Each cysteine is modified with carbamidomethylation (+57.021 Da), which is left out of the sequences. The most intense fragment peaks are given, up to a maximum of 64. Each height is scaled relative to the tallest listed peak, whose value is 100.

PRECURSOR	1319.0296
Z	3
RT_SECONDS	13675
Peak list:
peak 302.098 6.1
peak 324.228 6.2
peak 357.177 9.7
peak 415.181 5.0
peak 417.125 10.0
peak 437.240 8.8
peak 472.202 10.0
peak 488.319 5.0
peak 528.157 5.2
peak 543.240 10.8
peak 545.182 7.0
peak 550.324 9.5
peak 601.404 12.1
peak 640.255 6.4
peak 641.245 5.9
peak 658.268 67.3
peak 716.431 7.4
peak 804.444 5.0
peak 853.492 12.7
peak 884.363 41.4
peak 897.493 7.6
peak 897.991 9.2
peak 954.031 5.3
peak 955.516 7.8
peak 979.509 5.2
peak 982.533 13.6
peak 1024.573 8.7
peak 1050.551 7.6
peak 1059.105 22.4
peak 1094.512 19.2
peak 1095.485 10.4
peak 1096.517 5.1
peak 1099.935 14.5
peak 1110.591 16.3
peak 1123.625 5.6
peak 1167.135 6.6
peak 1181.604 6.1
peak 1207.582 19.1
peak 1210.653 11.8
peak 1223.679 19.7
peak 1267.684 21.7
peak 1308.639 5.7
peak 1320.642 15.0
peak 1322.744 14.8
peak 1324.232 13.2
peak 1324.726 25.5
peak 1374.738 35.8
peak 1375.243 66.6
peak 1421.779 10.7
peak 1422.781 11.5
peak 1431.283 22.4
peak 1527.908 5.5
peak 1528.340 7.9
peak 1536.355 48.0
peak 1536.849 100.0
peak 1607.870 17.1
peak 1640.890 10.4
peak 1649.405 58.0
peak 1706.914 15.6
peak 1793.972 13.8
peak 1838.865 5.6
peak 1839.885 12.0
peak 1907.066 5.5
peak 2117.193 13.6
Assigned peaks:
| m/z | ion |
|---|---|
| 302.10 | DDA internal |
| 324.23 | PII internal |
| 357.18 | b3 |
| 417.13 | DDAD internal |
| 437.24 | PEPI internal |
| 472.20 | b4 |
| 488.32 | y4 |
| 543.24 | b5 |
| 550.32 | PEPII internal |
| 601.40 | y5 |
| 640.26 | b6-H2O |
| 641.25 | b6-NH3 |
| 658.27 | b6 |
| 716.43 | y6 |
| 804.44 | y14^2 |
| 853.49 | y7 |
| 884.36 | b8 |
| 897.49 | y16^2 |
| 897.99 | y16^2+i |
| 954.03 | y17^2 |
| 982.53 | y8 |
| 1059.11 | y19^2 |
| 1094.51 | b10 |
| 1110.59 | y9 |
| 1123.63 | y20^2 |
| 1167.14 | y21^2 |
| 1207.58 | b11 |
| 1210.65 | y22^2 |
| 1223.68 | y10 |
| 1267.68 | y23^2 |
| 1308.64 | b12 |
| 1322.74 | y11 |
| 1324.23 | y24^2 |
| 1324.73 | y24^2+i |
| 1374.74 | y25^2 |
| 1375.24 | y25^2+i |
| 1422.78 | y26-NH3^2 |
| 1431.28 | y26^2 |
| 1536.36 | y28^2 |
| 1536.85 | y13 |
| 1607.87 | y14 |
| 1640.89 | y30-NH3^2 |
| 1649.41 | y30^2 |
| 1793.97 | y16 |
| 1838.87 | b17 |
| 1907.07 | y17 |
| 2117.19 | y19 |
ID: LQDDADPEPIITLNSSEPILSVADVVLQEHDLTLVR (99%)
Mods: none
Mass error: +5.0 ppm
Explained intensity: 85%
Bond coverage: 25 of 35
Order not shown by the fragments: L1-D3, P7-E8, P9-I10, P18-I19, S21-V22, D24-V25, T33-R36

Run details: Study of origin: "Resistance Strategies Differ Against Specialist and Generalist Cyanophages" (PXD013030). Recorded for this sample: organism: Synechococcus; treatment: cyanophage infection. Digest: trypsin. How were the spectra acquired? On Q Exactive, using HCD.